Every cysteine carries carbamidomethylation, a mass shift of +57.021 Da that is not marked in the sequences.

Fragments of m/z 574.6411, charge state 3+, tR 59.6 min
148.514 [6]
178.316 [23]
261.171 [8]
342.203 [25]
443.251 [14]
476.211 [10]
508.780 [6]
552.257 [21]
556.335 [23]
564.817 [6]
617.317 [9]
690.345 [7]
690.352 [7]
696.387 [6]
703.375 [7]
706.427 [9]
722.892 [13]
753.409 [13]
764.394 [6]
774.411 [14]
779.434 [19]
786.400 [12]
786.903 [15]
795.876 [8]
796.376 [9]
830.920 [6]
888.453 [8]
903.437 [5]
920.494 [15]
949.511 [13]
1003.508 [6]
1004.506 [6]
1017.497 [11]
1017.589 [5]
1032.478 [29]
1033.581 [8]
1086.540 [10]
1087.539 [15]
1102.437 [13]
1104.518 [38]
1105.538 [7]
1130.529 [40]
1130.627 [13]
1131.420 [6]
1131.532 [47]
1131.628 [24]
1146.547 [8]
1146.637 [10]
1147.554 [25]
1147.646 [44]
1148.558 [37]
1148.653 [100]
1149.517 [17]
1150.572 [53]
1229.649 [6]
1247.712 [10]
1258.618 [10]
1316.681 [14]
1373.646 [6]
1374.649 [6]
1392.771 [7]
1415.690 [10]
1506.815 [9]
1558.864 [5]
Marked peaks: 706.427 = z6+, 949.511 = z8+ +NE, 1148.653 = z10+ +KA, 1247.712 = z11+ +V, 696.387 = z13++ +SG, 753.409 = z14++ +N, 476.211 = c5+, 703.375 = c7+ +VK, 774.411 = c8+ +A, 888.453 = c9+ +N, 1017.497 = c10+ +E, 1229.649 = c12+ +VI, 1316.681 = c13+ +S, 722.892 = c14++ +K, 779.434 = c15++ +L, 1147.646 = y10-NH3+, 1392.771 = z13+H+, 1506.815 = z14+H+, 342.203 = int. EVI
Rank 1: AENSGVKANEVISKLY
Conf.: firm
Modified residues: none | Monoisotopic mass: 1720.8996 Da | Share of listed intensity explained: 34% | Cleavages seen: 12 of 15 | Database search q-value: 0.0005 | Protein match: T-complex protein 1 subunit theta (CCT8, P50990) | Taxon: Homo sapiens

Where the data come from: The biological material was derived from Homo sapiens. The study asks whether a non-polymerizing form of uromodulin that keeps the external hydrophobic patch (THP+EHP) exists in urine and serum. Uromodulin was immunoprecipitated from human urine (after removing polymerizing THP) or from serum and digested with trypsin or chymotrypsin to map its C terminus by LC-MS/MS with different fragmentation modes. Recorded for this sample: method: Orbitrap Fusion Lumos, chymotrypsin digest, EThcD. Enzyme: chymotrypsin. These are EThcD spectra.